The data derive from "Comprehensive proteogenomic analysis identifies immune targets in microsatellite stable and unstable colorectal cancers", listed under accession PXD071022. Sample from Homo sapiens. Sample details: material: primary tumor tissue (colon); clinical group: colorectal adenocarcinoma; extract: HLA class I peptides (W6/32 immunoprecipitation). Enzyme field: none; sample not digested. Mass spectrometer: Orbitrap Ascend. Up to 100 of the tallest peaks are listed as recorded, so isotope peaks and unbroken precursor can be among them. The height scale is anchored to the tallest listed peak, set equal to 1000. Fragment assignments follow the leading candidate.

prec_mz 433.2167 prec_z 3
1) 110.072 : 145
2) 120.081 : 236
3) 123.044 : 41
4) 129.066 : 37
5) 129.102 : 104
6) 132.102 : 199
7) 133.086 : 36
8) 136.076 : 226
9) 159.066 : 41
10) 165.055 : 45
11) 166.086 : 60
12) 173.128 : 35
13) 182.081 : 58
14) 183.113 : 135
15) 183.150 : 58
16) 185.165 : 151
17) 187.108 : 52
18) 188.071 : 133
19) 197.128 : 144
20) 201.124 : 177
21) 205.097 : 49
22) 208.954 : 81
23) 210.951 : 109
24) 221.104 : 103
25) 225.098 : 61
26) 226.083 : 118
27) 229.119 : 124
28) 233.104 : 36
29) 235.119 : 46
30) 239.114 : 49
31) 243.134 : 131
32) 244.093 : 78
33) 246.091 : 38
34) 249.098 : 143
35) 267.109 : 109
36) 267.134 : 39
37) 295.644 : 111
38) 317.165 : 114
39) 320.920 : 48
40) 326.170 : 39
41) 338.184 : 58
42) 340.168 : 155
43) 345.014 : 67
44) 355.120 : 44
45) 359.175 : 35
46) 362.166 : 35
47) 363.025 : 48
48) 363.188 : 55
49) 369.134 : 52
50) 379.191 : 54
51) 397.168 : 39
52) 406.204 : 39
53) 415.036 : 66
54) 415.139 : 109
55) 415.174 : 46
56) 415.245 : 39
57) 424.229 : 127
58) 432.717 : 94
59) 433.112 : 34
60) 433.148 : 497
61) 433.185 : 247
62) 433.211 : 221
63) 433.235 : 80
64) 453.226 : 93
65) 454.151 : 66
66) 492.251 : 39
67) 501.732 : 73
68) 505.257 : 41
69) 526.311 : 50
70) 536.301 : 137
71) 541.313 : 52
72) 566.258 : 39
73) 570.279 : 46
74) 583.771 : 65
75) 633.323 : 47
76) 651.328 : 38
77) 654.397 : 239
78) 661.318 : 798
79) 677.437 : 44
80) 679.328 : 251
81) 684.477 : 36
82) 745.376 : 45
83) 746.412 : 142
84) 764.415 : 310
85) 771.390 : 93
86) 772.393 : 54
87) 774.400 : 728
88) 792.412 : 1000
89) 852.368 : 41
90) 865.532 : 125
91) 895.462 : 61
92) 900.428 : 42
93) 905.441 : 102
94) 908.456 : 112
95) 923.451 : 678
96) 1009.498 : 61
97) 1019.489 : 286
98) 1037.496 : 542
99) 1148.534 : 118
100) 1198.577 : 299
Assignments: y1 (132.102), b2 (267.109), b6 (679.328), b6^2+ (340.168), b7 (792.412), b8 (923.451), b9 (1037.496), b10^2+ (583.771), y2-H2O (243.134), b2-H2O (249.098), b4-H2O^2+ (267.134), b5-H2O^2+ (295.644), b6-H2O (661.318), b7-H2O (774.400), b8-H2O (905.441), b8-H2O^2+ (453.226), b9-H2O (1019.489), b10-H2O (1148.534), a2 (239.114), a6 (651.328), a7 (764.415), a8 (895.462), a9 (1009.498), internal GA (129.066), internal NE-H2O (226.083), internal NE (244.093), internal MN (246.091), internal LMN (359.175), H immonium (110.072)
Ranked matches: {"EHQRGALMNEI": "99%"}
Chemical formula: C53H88N18O18S; Calculated mass: 1296.6245 Da; Mass error: +2.9 ppm; Backbone bonds with an ion: 6 of 10; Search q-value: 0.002; Residues the ladder does not order: E1-H2, Q3-A6